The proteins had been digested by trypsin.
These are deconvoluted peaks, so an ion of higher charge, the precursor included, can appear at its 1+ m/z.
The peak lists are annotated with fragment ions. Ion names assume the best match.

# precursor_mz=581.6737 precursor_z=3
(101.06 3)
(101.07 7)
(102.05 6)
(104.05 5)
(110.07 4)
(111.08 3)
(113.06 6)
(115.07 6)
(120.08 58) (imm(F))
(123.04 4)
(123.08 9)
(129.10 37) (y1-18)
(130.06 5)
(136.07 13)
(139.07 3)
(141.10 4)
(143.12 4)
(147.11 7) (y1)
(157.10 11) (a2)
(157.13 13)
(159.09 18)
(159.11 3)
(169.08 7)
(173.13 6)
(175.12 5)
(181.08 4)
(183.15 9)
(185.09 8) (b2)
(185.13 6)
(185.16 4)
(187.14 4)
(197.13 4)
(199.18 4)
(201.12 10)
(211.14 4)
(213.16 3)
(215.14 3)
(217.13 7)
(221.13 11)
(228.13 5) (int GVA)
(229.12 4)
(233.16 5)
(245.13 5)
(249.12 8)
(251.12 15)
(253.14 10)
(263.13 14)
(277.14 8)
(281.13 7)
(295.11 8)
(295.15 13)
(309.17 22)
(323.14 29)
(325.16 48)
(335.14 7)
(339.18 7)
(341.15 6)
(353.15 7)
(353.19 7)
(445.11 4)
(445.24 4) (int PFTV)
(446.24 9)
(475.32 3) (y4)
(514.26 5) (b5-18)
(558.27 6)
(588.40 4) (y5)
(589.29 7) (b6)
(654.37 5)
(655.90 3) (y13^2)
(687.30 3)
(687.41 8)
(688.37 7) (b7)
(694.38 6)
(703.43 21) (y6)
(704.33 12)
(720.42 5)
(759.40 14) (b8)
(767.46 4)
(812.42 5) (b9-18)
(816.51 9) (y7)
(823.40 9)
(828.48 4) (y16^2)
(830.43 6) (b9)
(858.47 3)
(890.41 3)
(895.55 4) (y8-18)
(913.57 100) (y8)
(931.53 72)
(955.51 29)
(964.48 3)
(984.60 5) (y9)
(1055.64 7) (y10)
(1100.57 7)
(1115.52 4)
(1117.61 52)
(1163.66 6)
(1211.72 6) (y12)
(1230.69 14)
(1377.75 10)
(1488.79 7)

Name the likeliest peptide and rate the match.
SPFTVGVAAPLDLSKIK
Confidence in the match: almost certain

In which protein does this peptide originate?
Filamin-B (FLNB, O75369, Homo sapiens), residues 932 to 948; it is shared, with other genes numbering 1.

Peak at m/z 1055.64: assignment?
Peak at m/z 1055.64, assigned y10: the last 10 residues (AAPLDLSKIK), charge 1+.

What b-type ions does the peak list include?
b2, b6, b7, b8 and b9.